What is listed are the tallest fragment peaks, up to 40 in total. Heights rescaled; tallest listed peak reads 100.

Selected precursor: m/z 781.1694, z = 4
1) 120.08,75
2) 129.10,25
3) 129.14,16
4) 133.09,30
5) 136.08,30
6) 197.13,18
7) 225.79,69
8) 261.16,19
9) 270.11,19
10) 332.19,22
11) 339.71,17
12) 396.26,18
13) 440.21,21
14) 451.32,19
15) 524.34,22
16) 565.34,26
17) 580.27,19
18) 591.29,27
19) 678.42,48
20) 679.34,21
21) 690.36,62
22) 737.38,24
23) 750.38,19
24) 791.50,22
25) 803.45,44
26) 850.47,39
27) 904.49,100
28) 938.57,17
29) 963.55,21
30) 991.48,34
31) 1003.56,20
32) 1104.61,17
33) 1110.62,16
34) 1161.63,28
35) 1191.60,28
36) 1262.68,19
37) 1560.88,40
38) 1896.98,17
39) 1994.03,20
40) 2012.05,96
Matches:
1) GDPVAPTVLIFPPAADQVATGTVTIVC[+57.0215]VANK (very strong)
PTMs: carbamidomethylation on C27
Elemental formula: C140H229N35O43S
Precursor mass error: -1.4 ppm
Share of listed intensity explained: 66%
Bonds covered: 16 of 30
Observed mass: 3120.648 Da
Fragment ions: [(120.08, "imm. F"), (129.10, "y1-H2O"), (197.13, "int. PV"), (261.16, "y2"), (270.11, "b3"), (332.19, "y3"), (440.21, "b5"), (524.34, "int. PTVLI"), (565.34, "int. PVAPTV"), (580.27, "int. PPAADQ"), (591.29, "y5"), (690.36, "y6"), (737.38, "b8"), (803.45, "y7"), (850.47, "b9"), (904.49, "y8"), (963.55, "b10"), (1003.56, "y9"), (1104.61, "y10"), (1110.62, "b11"), (1161.63, "y11"), (1262.68, "y12"), (1896.98, "y19-H2O"), (1994.03, "y20-H2O"), (2012.05, "y20")]

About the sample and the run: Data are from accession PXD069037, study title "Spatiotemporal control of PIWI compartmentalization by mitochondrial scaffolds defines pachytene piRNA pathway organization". Conditions of this sample: organism: Mus musculus; material: testis; genotype: wild type; time: adult; extract: immunoprecipitate. The digestion used trypsin. For these measurements the instrument was Q Exactive. The software merged each recognised isotope cluster into one peak at charge 1.